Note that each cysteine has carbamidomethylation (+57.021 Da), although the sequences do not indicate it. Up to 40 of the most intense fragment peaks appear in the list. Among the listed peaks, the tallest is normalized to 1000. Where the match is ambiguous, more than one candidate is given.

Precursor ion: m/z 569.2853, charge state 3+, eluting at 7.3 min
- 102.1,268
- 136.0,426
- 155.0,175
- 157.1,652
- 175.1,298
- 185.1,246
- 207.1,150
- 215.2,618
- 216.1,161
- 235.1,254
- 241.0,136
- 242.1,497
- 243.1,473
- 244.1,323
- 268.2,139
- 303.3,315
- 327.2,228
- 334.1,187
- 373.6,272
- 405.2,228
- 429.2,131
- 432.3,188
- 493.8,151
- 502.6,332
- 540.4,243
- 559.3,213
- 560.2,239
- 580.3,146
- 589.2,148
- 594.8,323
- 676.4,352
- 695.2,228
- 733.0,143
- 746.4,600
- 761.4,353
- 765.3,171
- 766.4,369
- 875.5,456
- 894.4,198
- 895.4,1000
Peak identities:
m/z 136.0: immonium Y
m/z 157.1: a2 or y1-H2O
m/z 175.1: y1
m/z 185.1: b2
m/z 242.1: b3
m/z 303.3: y2
m/z 327.2: a4
m/z 373.6: y9+++ or y6++
m/z 429.2: y7-H2O++
m/z 432.3: y3
m/z 493.8: y8-H2O++
m/z 502.6: y8++
m/z 540.4: y14+++
m/z 559.3: y9++
m/z 560.2: y4
m/z 589.2: b6
m/z 594.8: y10++
m/z 676.4: y11++
m/z 733.0: y12++
m/z 746.4: y6
m/z 761.4: y13++
m/z 766.4: b14++
m/z 875.5: y7
Leading candidate: SPGLYAIEEGEQEKR
Estimated probability: 99%
Modified residues: none
Elemental formula: C73H116N20O27
Theoretical neutral mass: 1704.8319 Da
Matched intensity: 60%
Cleavages seen: 13 of 14
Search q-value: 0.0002

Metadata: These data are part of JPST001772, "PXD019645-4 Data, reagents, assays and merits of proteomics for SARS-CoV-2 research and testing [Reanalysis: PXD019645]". The protein sample was treated with trypsin for digestion. Instrument of acquisition: Orbitrap Fusion Lumos. The fragment scans are low resolution (about ±0.5 m/z).